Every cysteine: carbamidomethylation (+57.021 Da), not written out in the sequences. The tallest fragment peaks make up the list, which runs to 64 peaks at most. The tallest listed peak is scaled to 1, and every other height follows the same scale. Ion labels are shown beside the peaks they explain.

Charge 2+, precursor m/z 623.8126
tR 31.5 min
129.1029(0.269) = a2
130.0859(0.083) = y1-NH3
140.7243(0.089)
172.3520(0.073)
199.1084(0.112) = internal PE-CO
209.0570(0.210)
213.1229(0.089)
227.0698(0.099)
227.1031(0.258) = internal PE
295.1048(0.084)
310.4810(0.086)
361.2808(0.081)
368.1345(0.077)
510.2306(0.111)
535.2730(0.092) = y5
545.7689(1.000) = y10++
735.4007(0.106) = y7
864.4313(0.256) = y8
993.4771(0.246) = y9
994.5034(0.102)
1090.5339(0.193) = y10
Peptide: GVPEESLTASEK
How sure: high, 90%
Modified residues: none; Chemical formula: C52H87N13O22; Monoisotopic mass: 1245.6089 Da; Mass error: +1.4 ppm; Matched intensity: 70%; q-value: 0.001; Measured neutral mass: 1245.611 Da; Order taken from the database: G1-V2, S6-L7, T8-K12

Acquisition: Organisms in this study: Lathyrus oleraceus and Aspergillus oryzae RIB40. Sample details: material: aqueous extract of colonized pea; time: 7 days; medium: whole yellow pea (solid-state fermentation). The digest was prepared with trypsin. Data acquired on Orbitrap Exploris 480.